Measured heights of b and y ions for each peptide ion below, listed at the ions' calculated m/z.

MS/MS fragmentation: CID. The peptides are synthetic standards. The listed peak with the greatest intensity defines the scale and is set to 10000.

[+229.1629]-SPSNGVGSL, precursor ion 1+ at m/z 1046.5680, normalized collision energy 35
  730.373: 10000 = y8
  915.473: 4600 = b8
  771.420: 4299 = b6
  828.441: 2700 = b7
  672.351: 2100 = b5
  615.330: 1700 = b4
  317.202: 400 = b1
  501.287: 300 = b3
  546.288: 300 = y6
  432.245: 200 = y5
  633.320: 200 = y7
  414.255: 100 = b2

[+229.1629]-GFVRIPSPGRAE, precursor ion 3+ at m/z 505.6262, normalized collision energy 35
  345.218: 10000 = b4++
  713.358: 8296 = y7
  529.273: 4255 = y5
  493.803: 4043 = b7++
  434.260: 2554 = b2
  533.328: 2554 = b3
  826.442: 2554 = y8
  570.840: 1702 = b9++
  616.305: 1489 = y6
  401.760: 1277 = b5++
  357.182: 1064 = y7++
  614.844: 1064 = y11++
  265.140: 638 = y5++
  219.098: 425 = y2
  432.220: 425 = y4
  491.775: 425 = y9++
  541.309: 425 = y10++
  287.192: 213 = b1
  413.725: 213 = y8++
  542.329: 213 = b8++

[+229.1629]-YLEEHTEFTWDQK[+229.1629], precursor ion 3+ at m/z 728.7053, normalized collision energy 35
  840.891: 10000 = b11++
  639.814: 9404 = b8++
  566.280: 9253 = b7++
  619.361: 8804 = y3
  805.441: 8657 = y4
  504.334: 8506 = y2
  906.488: 7314 = y5
  690.338: 4924 = b9++
  635.360: 4329 = b3
  1053.557: 3879 = y6
  451.234: 3433 = b5++
  501.758: 3135 = b6++
  904.920: 2986 = b12++
  764.403: 2837 = b4
  376.276: 2537 = y1
  775.378: 2090 = y10++
  901.462: 1940 = b5
  783.377: 1343 = b10++
  710.857: 1045 = y9++
  896.441: 1045 = y12++
  1182.599: 1045 = y7
  506.318: 597 = b2
  642.327: 597 = y8++
  1131.552: 597 = b7
  1283.647: 597 = y8
  1002.509: 448 = b6
  393.234: 298 = b1
  403.224: 298 = y4++
  527.282: 298 = y6++
  839.899: 298 = y11++
  1278.620: 298 = b8
  453.748: 149 = y5++

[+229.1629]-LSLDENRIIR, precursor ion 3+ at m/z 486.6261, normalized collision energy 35
  401.287: 10000 = y3
  336.219: 7100 = y5++
  658.397: 5098 = b4
  642.380: 2300 = b9++
  787.440: 2000 = b5
  585.838: 1100 = b8++
  529.296: 1000 = b7++
  175.119: 800 = y1
  430.286: 400 = b2
  543.370: 400 = b3
  558.312: 400 = y9++
  288.203: 300 = y2
  343.254: 200 = b1
  458.254: 100 = y7++

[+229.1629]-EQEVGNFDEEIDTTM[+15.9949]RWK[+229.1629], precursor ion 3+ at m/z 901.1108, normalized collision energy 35
  616.314: 10000 = b3
  1148.542: 10000 = b8
  534.297: 6665 = y6++
  715.382: 6665 = b4
  777.395: 6665 = y10++
  865.492: 6665 = y4
  1634.738: 6665 = b12
  376.276: 3333 = y1
  886.447: 3333 = b6
  1163.528: 3333 = b17++

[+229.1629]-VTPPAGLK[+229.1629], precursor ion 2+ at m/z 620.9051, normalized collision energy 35
  811.524: 10000 = y6
  430.286: 5000 = b2
  912.572: 3999 = y7
  329.239: 3701 = b1
  406.266: 2500 = y6++
  714.471: 2400 = y5
  376.276: 1400 = y1
  546.381: 1300 = y3
  865.534: 600 = b7
  357.739: 500 = y5++
  489.360: 400 = y2
  695.429: 300 = b5
  752.450: 300 = b6
  456.789: 200 = y7++

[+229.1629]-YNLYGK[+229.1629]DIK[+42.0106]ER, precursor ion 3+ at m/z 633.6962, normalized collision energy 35
  656.869: 10000 = b7++
  862.985: 7402 = b10++
  587.351: 4299 = y4
  798.464: 3101 = b9++
  713.411: 2100 = b8++
  753.927: 1700 = y10++
  620.361: 1300 = b3
  599.355: 1200 = b6++
  558.832: 1100 = y7++
  507.276: 700 = b2
  393.234: 600 = b1
  696.906: 500 = y9++
  530.322: 400 = y6++
  783.424: 400 = b4
  474.267: 300 = y3
  702.378: 300 = y5
  840.445: 200 = b5
  304.162: 100 = y2
  1116.657: 100 = y7

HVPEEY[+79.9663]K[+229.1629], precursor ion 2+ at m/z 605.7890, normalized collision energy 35
  974.443: 10000 = y5
  487.725: 4099 = y5++
  376.276: 3401 = y1
  237.135: 2700 = b2
  619.305: 1500 = y2
  537.260: 1100 = y6++
  592.273: 800 = b5
  463.230: 500 = b4
  835.302: 500 = b6
  748.348: 400 = y3
  334.187: 300 = b3
  418.155: 300 = b6++
  877.391: 300 = y4
  439.199: 100 = y4++

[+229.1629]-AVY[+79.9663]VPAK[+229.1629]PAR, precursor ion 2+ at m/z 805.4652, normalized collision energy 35
  868.557: 10000 = y6
  700.467: 8198 = y4
  742.374: 8198 = b4
  1267.722: 6499 = b7
  910.464: 5801 = b6
  343.209: 5000 = y3
  643.305: 3101 = b3
  1309.723: 2800 = y9
  967.625: 2700 = y7
  1210.655: 2700 = y8
  301.207: 2600 = b1
  400.276: 2500 = b2
  634.364: 2100 = b7++
  655.365: 1300 = y9++
  718.409: 1300 = b9++
  1435.811: 1100 = b9
  839.427: 400 = b5
  434.782: 300 = y6++
  771.504: 300 = y5
  605.831: 200 = y8++
  1364.774: 100 = b8